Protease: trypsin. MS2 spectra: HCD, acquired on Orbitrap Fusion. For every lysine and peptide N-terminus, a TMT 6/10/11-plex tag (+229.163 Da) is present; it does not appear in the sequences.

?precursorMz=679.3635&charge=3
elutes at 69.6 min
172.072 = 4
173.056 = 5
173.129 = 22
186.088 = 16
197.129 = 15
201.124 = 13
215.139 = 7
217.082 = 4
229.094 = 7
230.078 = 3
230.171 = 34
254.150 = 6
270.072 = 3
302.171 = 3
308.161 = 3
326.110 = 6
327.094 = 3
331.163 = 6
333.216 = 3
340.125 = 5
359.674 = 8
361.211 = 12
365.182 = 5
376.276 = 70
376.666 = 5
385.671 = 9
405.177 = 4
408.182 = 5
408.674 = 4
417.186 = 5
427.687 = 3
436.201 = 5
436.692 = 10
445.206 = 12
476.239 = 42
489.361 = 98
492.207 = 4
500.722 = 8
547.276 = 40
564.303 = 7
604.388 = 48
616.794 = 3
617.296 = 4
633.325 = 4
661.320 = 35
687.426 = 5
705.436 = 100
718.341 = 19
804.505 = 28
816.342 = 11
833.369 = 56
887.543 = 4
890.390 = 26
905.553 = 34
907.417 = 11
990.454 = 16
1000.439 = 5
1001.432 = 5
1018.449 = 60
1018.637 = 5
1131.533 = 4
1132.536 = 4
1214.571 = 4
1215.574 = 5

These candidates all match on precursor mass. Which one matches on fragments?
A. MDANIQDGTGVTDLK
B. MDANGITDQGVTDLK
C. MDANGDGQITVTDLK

Choice C (MDANGDGQITVTDLK). Looking at matched b and y ions, we get 9 for A, 10 for B and 16 for C.

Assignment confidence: 99%
Fragment annotation:
int(NG)	172.072
int(GD)	173.056
int(TV-CO)	173.129
int(AN)	186.088
int(IT-H2O)	197.129
int(TV)	201.124
int(IT)	215.139
int(TD)	217.082
int(GDG)	230.078
whole tag	230.171
int(TVT)	302.171
a1	333.216
b1	361.211
y1	376.276
b2	476.239
y2	489.361
b3	547.276
y3	604.388
a4	633.325
b4	661.320
y4-H2O	687.426
y4	705.436
b5	718.341
y5	804.505
b6-NH3	816.342
b6	833.369
y6-H2O	887.543
b7	890.390
y6	905.553
a8	990.454
b8-H2O	1000.439
b8	1018.449
y7	1018.637
b9	1131.533
b9 M+1	1132.536
b10-H2O	1214.571
b10-H2O M+1	1215.574